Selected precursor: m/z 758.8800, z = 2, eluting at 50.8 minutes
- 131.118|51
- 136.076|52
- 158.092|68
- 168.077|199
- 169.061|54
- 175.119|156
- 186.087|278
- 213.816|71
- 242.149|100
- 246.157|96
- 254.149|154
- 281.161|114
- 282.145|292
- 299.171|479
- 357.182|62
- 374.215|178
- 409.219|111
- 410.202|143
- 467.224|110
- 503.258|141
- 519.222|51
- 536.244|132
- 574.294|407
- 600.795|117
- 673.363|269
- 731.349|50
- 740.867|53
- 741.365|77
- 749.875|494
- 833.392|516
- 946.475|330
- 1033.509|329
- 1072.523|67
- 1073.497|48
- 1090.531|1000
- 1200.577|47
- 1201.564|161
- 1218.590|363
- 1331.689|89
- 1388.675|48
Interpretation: QGLQGSLC[Carbamidomethyl]VAEQAR
How sure: secure
Next best: n/a
Modifications: carbamidomethylation on C8 | Molecular formula: C61H105N21O22S | Theoretical neutral mass: 1515.7464 Da | Error: -0.6 ppm | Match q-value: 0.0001 | From protein: Rootletin (Crocc, Q8CJ40) | Residues: 803-816 | Species: Mus musculus | Order not shown by the fragments: Q1-G2
Labelled peaks: a2 at 158.092, b2-H2O at 168.077, b2-NH3 at 169.061, y1 at 175.119, b2 at 186.087, internal LQ at 242.149, y2 at 246.157, b3-H2O at 281.161, b3-NH3 at 282.145, b3 at 299.171, y3 at 374.215, b4-H2O at 409.219, b4-NH3 at 410.202, b5-NH3 at 467.224, y4 at 503.258, y5 at 574.294, y11-H2O++ at 600.795, y6 at 673.363, precursor-H2O++ at 749.875, y7 at 833.392, y8 at 946.475, y9 at 1033.509, y10-H2O at 1072.523, y10-NH3 at 1073.497, y10 at 1090.531, y11-H2O at 1200.577, y11-NH3 at 1201.564, y11 at 1218.590

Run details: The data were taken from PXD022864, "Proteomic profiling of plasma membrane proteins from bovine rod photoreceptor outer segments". The study covers Bos taurus and Mus musculus. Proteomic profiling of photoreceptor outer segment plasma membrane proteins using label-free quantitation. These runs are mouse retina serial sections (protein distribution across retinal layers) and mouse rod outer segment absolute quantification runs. Experimental condition: material: retina serial section; section number: 3. Protease: trypsin. Which instrument and fragmentation? Q Exactive HF and HCD.